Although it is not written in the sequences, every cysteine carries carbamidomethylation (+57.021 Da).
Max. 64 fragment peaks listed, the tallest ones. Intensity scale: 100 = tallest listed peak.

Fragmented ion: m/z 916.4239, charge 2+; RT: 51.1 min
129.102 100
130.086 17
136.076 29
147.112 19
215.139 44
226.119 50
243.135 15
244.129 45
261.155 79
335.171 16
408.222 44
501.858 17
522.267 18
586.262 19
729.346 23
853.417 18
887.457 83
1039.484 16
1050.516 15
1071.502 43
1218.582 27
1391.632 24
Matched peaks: 129.102: y1-H2O+ | 261.155: y2+ | 244.129: y2-NH3+ | 408.222: y3+ | 215.139: a2+ | 1071.502: y10+ | 136.076: imm(Y) | 1218.582: y11+ | 729.346: y6+ | 147.112: y1+ | 853.417: b8-CH4SO+ | 130.086: y1-NH3+ | 1039.484: b10-CH4SO+ | 243.135: b2+
Interpretation: LESM[Oxidation]HFGVADYSAFNK
Conf.: fairly high
Formula: C82H118N20O26S | Precursor mass error: +4.7 ppm | Intensity explained: 68% | Order not shown by the fragments: L1-E2, S3-H5, G7-D10, Y11-A13

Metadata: The sample originates from Hyphomicrobium sp. MC8b. Experimental condition: strain: MC8b; material: cells; medium: mineral minimal medium; time: exponential phase; genome: PRJEB40967. Protease: trypsin. The measurements were made on Q Exactive HF.